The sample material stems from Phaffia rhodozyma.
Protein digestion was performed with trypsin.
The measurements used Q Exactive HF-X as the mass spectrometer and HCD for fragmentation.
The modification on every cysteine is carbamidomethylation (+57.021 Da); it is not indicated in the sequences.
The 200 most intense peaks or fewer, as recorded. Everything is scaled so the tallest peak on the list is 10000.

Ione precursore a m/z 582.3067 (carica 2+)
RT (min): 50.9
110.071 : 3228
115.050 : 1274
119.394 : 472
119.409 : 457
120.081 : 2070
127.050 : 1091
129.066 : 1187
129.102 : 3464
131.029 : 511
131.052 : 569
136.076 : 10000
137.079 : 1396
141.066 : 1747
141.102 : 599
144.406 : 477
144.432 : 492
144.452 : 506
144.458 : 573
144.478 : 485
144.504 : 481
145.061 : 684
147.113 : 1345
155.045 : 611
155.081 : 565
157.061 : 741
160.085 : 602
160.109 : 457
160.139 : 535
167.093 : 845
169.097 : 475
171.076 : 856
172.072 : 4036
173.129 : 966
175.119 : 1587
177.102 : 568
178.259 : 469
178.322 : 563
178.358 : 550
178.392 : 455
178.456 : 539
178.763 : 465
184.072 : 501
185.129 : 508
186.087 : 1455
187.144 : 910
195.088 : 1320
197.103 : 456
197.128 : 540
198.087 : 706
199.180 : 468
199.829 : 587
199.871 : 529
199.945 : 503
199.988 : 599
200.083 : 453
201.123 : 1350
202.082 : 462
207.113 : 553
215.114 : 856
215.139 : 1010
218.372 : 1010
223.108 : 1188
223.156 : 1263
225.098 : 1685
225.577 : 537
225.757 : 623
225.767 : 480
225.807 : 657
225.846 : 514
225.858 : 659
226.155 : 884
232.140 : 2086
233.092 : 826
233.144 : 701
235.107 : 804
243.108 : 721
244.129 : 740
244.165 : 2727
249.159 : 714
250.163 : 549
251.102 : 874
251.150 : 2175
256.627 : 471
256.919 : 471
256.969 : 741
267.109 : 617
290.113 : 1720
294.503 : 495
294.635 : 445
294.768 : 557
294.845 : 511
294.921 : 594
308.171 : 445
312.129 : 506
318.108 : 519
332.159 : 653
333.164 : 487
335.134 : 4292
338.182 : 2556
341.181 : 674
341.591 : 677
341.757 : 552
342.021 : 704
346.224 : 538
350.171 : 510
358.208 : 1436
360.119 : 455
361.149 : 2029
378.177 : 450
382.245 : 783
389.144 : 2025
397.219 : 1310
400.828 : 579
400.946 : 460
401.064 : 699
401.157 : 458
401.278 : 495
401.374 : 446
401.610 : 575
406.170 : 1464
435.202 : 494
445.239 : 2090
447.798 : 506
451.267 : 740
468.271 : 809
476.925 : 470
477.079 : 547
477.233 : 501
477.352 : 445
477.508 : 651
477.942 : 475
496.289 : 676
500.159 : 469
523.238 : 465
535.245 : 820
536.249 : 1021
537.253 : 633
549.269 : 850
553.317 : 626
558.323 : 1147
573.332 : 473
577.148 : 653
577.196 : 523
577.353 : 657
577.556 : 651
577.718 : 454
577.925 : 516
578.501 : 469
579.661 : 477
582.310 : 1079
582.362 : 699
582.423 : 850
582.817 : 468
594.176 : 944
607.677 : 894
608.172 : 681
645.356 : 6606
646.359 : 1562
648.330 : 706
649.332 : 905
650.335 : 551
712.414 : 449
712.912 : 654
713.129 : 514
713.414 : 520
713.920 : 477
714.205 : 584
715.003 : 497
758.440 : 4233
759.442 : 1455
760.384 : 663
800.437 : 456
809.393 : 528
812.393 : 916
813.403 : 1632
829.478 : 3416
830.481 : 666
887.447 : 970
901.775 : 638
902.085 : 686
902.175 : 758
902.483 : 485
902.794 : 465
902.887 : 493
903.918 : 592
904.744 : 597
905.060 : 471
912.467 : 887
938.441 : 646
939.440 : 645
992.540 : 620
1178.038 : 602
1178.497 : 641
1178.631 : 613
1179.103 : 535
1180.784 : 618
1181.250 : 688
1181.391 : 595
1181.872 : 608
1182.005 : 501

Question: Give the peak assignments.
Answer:
- 147.113: y1 +K
- 244.165: y2 +P
- 358.208: y3 +N
- 445.239: y4 +S
- 558.323: y5 +L
- 645.356: y6 +S
- 758.440: y7 +I
- 829.478: y8 +A
- 992.540: y9 +Y
- 172.072: b2 +GN
- 335.134: b3 +Y
- 406.170: b4 +A
- 129.102: y1-18
- 226.155: y2-18
- 341.181: y3-17
- 155.045: b2-17
- 318.108: b3-17
- 389.144: b4-17
- 378.177: a4
- 582.310: precursor^2
- 136.076: immonium Y
- 137.079: immonium Y M+1
- 646.359: y6 M+1
- 759.442: y7 M+1
- 830.481: y8 M+1

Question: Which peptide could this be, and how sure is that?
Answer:
#1 GNYAISLSNPK, 99%

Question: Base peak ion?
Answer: mz=136.076; ion=immonium Y; description=the immonium ion of tyrosine

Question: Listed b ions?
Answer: b2, b3 and b4.

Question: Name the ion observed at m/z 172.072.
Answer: m/z 172.072 is due to b2, that is, the first 2 residues (GN), charge 1+.